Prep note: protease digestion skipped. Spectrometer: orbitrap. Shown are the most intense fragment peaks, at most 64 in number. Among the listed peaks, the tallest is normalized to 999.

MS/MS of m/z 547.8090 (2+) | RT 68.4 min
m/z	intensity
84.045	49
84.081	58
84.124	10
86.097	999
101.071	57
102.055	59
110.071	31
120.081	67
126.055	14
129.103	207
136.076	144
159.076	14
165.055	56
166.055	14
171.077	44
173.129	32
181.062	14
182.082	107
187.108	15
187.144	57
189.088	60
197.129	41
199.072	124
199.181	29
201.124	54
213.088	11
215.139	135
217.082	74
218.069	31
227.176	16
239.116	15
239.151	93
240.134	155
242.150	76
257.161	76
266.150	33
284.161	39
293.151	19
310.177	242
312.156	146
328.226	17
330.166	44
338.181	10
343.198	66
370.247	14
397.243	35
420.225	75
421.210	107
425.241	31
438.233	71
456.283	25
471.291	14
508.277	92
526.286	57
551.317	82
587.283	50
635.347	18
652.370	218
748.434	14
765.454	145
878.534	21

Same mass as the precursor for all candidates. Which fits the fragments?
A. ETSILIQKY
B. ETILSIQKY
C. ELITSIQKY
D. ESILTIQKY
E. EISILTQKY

D, that is, ESILTIQKY.

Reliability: 0.99
Peaks accounted for:
| m/z | ion |
|---|---|
| 182.08 | y1 |
| 310.18 | y2 |
| 438.23 | y3 |
| 551.32 | y4 |
| 652.37 | y5 |
| 765.45 | y6 |
| 878.53 | y7 |
| 217.08 | b2 |
| 330.17 | b3 |
| 293.15 | y2-NH3 |
| 420.23 | y3-H2O |
| 421.21 | y3-NH3 |
| 635.35 | y5-NH3 |
| 748.43 | y6-NH3 |
| 199.07 | b2-H2O |
| 312.16 | b3-H2O |
| 425.24 | b4-H2O |
| 526.29 | b5-H2O |
| 102.06 | a1 |
| 189.09 | a2 |
| 173.13 | internal-SI-CO |
| 187.14 | internal-LT-CO |
| 197.13 | internal-LT-H2O |
| 199.18 | internal-IL-CO |
| 201.12 | internal-SI |
| 215.14 | internal-LT |
| 227.18 | internal-IL |
| 242.15 | internal-IQ |
| 257.16 | internal-QK |
| 328.23 | internal-ILT |
| 343.20 | internal-TIQ |
| 370.25 | internal-IQK |
| 456.28 | internal-LTIQ |
| 471.29 | internal-TIQK |
| 84.05 | imm(E-H2O) |
| 84.08 | imm(K-NH3) |
| 86.10 | imm(L/I) |
| 101.07 | imm(Q) |
| 136.08 | imm(Y) |